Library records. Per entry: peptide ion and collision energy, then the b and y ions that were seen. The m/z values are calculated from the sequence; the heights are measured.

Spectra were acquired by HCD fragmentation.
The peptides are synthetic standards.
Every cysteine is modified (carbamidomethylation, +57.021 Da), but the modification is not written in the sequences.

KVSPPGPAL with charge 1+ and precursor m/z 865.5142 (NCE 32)
mz:551.319 int:100 y6; mz:454.266 int:19 y5; mz:638.351 int:17 y7; mz:300.192 int:4 y3; mz:566.330 int:4 b6; mz:734.420 int:3 b8
mz:357.213 int:2 y4; mz:412.255 int:2 b4

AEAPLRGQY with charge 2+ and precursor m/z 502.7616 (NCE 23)
mz:733.399 int:100 y6; mz:201.087 int:80 b2; mz:804.436 int:69 y7; mz:402.722 int:66 y7++; mz:367.203 int:57 y6++; mz:272.124 int:44 b3
mz:823.442 int:14 b8; mz:182.081 int:13 y1; mz:412.225 int:8 b8++; mz:467.243 int:4 y8++; mz:523.262 int:4 y4; mz:636.346 int:4 y5
mz:638.362 int:4 b6

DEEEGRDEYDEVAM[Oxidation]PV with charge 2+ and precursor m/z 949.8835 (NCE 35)
mz:215.139 int:100 y2; mz:1238.444 int:15 b10; mz:1367.487 int:15 b11; mz:245.077 int:11 b2; mz:362.174 int:9 y3; mz:1123.417 int:7 b9
mz:619.726 int:5 b10++; mz:960.354 int:5 b8; mz:684.247 int:4 b11++; mz:374.119 int:3 b3; mz:831.312 int:3 b7; mz:1466.555 int:3 b12
mz:1537.593 int:3 b13; mz:716.285 int:2 b6; mz:503.162 int:1 b4; mz:562.212 int:1 b9++

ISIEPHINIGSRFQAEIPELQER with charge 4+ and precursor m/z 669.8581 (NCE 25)
mz:855.114 int:100 y22+++; mz:826.103 int:64 y21+++; mz:745.394 int:49 y19+++; mz:771.400 int:28 y6; mz:386.203 int:25 y6++; mz:896.971 int:25 b16++
mz:201.123 int:24 b2; mz:953.513 int:13 b17++; mz:788.408 int:12 y20+++; mz:943.990 int:7 y16++; mz:598.316 int:5 b16+++; mz:713.043 int:5 y18+++
mz:830.426 int:5 y14++; mz:443.250 int:4 b4; mz:1117.587 int:4 y19++; mz:545.304 int:3 y4; mz:674.347 int:3 y5; mz:677.362 int:3 b6
mz:732.902 int:3 b13++; mz:884.484 int:3 y7; mz:886.968 int:3 y15++; mz:1000.532 int:3 y17++; mz:636.011 int:1 b17+++

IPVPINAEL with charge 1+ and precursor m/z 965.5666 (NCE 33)
mz:656.361 int:100 y6; mz:211.144 int:69 b2; mz:407.265 int:38 b4; mz:310.213 int:20 b3; mz:520.349 int:13 b5; mz:852.483 int:11 y8
mz:446.225 int:10 y4; mz:705.429 int:10 b7; mz:261.145 int:9 y2; mz:834.472 int:9 b8; mz:634.392 int:8 b6; mz:755.430 int:6 y7
mz:332.182 int:3 y3; mz:559.309 int:3 y5